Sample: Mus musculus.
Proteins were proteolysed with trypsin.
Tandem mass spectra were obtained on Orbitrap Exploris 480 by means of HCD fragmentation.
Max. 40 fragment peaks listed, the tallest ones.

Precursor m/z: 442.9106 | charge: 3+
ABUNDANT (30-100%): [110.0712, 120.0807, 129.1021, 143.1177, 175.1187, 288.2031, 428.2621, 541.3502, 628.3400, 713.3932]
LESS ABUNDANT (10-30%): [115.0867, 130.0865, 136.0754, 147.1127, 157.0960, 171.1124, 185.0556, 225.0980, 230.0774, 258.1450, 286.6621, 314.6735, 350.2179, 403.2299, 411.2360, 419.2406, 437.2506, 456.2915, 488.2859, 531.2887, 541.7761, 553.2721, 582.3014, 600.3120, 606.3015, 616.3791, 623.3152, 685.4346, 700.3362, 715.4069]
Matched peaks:
mz,ion
175.1187,y1 +R
288.2031,y2 +I
403.2299,y3 +D
531.2887,y4 +Q
628.3400,y5 +P
314.6735,y5^2
350.2179,b3 +VLH
437.2506,b4 +S
600.3120,b5 +Y
419.2406,b4-H2O
582.3014,b5-H2O
110.0712,immonium H
136.0754,immonium Y
Suggested sequence: VLHSYVPQDIR
Chance of being right: 99%
Modifications: none
Elemental formula: C60H95N17O17
Calculated monoisotopic mass: 1325.7092 Da
Precursor error: +0.6 ppm
Matched intensity: 33%
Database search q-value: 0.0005
Protein: 5-cytosine rRNA methyltransferase NSUN4 (Nsun4, Q9CZ57)
Organism: Mus musculus
Measured neutral mass: 1325.710 Da